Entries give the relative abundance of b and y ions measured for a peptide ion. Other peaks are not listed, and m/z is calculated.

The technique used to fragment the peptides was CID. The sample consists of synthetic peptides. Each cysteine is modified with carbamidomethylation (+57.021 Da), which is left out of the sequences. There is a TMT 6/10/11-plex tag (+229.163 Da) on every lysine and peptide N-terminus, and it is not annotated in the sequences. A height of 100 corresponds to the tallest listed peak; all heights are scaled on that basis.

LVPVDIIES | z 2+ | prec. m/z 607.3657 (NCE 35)
979.6389 : 85 "b7"
871.4771 : 12 "y8"
866.5549 : 100 "b6"
772.4087 : 19 "y7"
753.4708 : 23 "b5"
638.4438 : 8 "b4"
576.2875 : 19 "y5"
539.3754 : 4 "b3"
461.2606 : 4 "y4"
442.3227 : 50 "b2"
348.1765 : 19 "y3"
343.2543 : 23 "b1"
235.0925 : 19 "y2"

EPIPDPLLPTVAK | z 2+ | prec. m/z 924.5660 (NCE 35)
1489.9192 : 15 "y12"
1472.8562 : 3 "b12"
1401.8191 : 3 "b11"
1302.7506 : 1 "b10"
1279.7823 : 28 "y10"
1104.6503 : 18 "b8"
1067.7026 : 100 "y8"
991.5662 : 5 "b7"
970.6498 : 1 "y7"
857.5658 : 8 "y6"
781.4293 : 99 "b5"
745.4632 : 18 "y12^2"
744.4817 : 54 "y5"
647.4290 : 1 "y4"
640.3948 : 5 "y10^2"
569.3496 : 23 "b3"
546.3813 : 3 "y3"
534.3549 : 1 "y8^2"
456.2656 : 10 "b2"
447.3128 : 7 "y2"
376.2757 : 10 "y1"
359.2128 : 21 "b1"

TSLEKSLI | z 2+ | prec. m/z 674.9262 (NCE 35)
1104.6665 : 1 "b6"
1018.6346 : 17 "y7"
931.6025 : 8 "y6"
818.5185 : 10 "y5"
689.4759 : 18 "y4"
660.3766 : 25 "b4"
609.3789 : 100 "b7^2"
552.8369 : 38 "b6^2"
531.3340 : 10 "b3"
509.3209 : 27 "b5^2"
418.2499 : 6 "b2"
332.2180 : 1 "y3"
331.2179 : 7 "b1"

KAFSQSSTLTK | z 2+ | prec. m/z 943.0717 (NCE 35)
1509.8677 : 27 "b10"
1408.8201 : 28 "b9"
1298.7153 : 63 "y10"
1295.7360 : 19 "b8"
1227.6782 : 32 "y9"
1194.6884 : 11 "b7"
1107.6562 : 12 "b6"
1080.6099 : 32 "y8"
1020.6243 : 26 "b5"
993.5778 : 11 "y7"
892.5657 : 24 "b4"
865.5192 : 100 "y6"
805.5336 : 29 "b3"
778.4872 : 26 "y5"
755.4375 : 20 "b10^2"
704.9136 : 10 "b9^2"
691.4551 : 14 "y4"
658.4652 : 21 "b2"
649.8613 : 2 "y10^2"
648.3716 : 8 "b8^2"
614.3428 : 2 "y9^2"
597.8478 : 4 "b7^2"
590.4075 : 14 "y3"
587.4281 : 63 "b1"
554.3318 : 4 "b6^2"
510.8158 : 3 "b5^2"
477.3234 : 27 "y2"
433.2632 : 4 "y6^2"
389.7472 : 1 "y5^2"
376.2757 : 43 "y1"

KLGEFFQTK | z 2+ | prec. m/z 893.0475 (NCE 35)
1409.8193 : 19 "b8"
1308.7716 : 46 "b7"
1198.6670 : 95 "y8"
1180.7130 : 36 "b6"
1085.5829 : 73 "y7"
1033.6447 : 30 "b5"
1028.5614 : 13 "y6"
899.5188 : 38 "y5"
886.5762 : 24 "b4"
757.5336 : 25 "b3"
752.4504 : 34 "y4"
705.4133 : 8 "b8^2"
700.5121 : 42 "b2"
654.8895 : 18 "b7^2"
605.3820 : 27 "y3"
599.8371 : 3 "y8^2"
590.8602 : 7 "b6^2"
587.4281 : 100 "b1"
543.2951 : 1 "y7^2"
517.3259 : 4 "b5^2"
477.3234 : 39 "y2"
443.7917 : 3 "b4^2"
376.7289 : 3 "y4^2"
376.2757 : 33 "y1"